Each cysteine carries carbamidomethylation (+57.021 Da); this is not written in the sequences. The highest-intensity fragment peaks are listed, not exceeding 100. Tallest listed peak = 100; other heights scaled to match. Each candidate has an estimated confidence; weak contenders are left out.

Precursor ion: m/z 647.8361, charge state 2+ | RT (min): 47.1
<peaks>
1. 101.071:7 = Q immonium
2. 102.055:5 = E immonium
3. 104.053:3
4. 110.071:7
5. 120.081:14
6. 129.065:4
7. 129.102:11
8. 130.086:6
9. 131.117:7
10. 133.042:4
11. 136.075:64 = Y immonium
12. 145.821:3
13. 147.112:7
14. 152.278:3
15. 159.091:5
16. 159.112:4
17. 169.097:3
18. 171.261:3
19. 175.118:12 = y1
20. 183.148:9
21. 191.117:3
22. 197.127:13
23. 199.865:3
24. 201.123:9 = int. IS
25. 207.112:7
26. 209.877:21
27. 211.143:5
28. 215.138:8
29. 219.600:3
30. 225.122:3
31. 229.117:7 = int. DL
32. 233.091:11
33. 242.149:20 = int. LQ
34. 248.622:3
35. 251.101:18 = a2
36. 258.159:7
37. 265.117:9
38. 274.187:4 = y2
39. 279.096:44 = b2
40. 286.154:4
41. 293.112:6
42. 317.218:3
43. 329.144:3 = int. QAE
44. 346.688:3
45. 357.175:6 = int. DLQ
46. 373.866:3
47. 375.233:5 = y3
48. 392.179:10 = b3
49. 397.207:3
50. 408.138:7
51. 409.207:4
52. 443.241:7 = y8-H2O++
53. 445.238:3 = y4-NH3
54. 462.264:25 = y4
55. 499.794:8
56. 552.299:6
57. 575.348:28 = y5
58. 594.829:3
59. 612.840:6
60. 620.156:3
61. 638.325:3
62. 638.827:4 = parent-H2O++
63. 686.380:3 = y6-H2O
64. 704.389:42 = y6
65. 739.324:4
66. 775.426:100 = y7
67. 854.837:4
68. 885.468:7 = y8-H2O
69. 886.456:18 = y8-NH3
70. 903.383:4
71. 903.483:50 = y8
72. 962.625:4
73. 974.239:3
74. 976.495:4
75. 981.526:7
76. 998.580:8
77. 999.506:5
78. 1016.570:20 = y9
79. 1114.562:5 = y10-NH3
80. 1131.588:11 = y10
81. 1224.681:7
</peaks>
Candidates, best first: {"YDLQAEISTVR": 0.99}
Theoretical neutral mass: 1293.6565 Da
Share of listed intensity explained: 64%
Bonds covered: 10 of 10
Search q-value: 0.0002
Protein: Major antigen-like (LOC116302482, A0A6P8ILJ0)
Position in protein: 3225-3235
Observed mass: 1293.658 Da
Order taken from the database: none

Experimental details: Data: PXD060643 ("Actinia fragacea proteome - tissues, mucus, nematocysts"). The biological source of the sample is Actinia fragacea. Conditions of this sample: extract: SDT buffer protein extract, trypsin digest. Digestion: trypsin. Note that the instrument was Q Exactive HF.